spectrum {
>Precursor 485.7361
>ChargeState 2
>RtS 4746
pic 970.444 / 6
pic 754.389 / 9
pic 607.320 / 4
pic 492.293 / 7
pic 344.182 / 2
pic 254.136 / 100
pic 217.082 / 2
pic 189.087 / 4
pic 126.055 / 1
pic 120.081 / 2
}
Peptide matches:
- SEFDVRAF - 90%
Chemical formula: C44H63N11O14 | Share of listed intensity explained: 20% | Bond coverage: 3 of 7 | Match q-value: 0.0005
Labelled peaks: 754.389 y6 | 492.293 y4 | 189.087 a2 | 607.320 y5 | 120.081 imm. F | 217.082 b2

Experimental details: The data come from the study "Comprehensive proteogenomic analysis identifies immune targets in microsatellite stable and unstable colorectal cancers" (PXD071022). The sample analysed here came from Homo sapiens. Data were acquired on peptides that had not been treated with a protease. What were the spectra measured on? Orbitrap Ascend.